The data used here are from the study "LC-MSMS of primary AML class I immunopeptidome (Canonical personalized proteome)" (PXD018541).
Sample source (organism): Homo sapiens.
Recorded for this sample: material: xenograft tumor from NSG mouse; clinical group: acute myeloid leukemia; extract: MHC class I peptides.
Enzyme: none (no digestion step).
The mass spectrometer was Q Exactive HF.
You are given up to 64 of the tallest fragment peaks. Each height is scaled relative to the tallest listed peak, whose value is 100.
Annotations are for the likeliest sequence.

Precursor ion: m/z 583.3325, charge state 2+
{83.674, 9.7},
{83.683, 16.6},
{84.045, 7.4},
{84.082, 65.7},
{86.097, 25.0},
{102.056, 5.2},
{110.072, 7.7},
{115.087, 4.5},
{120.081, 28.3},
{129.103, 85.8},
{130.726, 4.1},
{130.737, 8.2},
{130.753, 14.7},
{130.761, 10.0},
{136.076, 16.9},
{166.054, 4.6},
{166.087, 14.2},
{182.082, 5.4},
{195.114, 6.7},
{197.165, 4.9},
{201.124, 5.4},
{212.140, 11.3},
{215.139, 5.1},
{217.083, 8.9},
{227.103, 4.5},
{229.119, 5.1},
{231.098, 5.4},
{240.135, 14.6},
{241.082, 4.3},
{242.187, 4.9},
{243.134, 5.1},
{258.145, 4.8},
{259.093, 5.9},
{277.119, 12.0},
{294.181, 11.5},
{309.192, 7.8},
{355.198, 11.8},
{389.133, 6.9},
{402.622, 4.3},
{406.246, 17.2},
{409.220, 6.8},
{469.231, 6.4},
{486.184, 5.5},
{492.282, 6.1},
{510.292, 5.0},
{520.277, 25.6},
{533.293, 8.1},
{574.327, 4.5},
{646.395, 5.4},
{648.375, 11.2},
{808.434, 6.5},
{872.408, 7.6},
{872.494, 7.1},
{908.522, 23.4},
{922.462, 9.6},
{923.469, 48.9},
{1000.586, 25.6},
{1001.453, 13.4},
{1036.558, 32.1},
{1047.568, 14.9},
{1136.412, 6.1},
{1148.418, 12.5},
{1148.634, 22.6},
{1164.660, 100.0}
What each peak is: 84.045 imm. E-H2O | 84.082 imm. K-NH3 | 86.097 imm. L/I | 102.056 imm. E | 120.081 imm. F | 166.087 y1 | 240.135 b2-H2O | 258.145 b2 | 294.181 y2 | 355.198 int. KPE | 492.282 b8-NH3++ | 520.277 y4 | 574.327 precursor-H2O++ | 646.395 b5 | 648.375 y5 | 872.494 b7 | 908.522 y7 | 1000.586 b8
Hits:
- KEFLKPEKF (confidence 99%)
Calculated monoisotopic mass: 1164.6543 Da; Explained intensity: 32%; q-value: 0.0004; Species: Homo sapiens; Neutral mass: 1164.650 Da; Stretches of unproven order: K1-E2, F3-L4, P6-E7